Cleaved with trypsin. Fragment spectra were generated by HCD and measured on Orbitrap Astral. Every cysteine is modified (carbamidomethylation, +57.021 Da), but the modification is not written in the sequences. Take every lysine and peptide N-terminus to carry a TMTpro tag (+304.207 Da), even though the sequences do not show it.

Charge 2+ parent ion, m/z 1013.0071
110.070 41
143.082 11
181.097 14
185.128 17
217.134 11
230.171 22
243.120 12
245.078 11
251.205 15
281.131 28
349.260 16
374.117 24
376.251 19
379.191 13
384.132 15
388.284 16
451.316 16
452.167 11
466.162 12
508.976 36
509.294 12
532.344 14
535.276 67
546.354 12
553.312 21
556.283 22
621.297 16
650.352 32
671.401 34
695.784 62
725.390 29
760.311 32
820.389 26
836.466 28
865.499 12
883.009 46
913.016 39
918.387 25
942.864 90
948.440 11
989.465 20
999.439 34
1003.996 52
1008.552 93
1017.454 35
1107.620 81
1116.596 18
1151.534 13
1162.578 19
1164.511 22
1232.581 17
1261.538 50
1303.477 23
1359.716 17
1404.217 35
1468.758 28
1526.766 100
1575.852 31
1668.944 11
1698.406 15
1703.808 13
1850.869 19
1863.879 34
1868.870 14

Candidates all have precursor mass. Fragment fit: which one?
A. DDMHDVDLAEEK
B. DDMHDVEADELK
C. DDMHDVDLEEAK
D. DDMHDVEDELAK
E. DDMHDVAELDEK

D

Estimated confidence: near certain, 98%
Annotated peaks:
  110.070 Imm-H
  374.117 internal-EDE
  384.132 internal-DMH
  451.316 y1
  535.276 b2
  695.784 b9^2+
  918.387 b5
  989.465 a6
  999.439 b6-18
  1003.996 precursor-18^2+
  1008.552 y6
  1017.454 b6
  1107.620 y7
  1261.538 b8
  1359.716 y9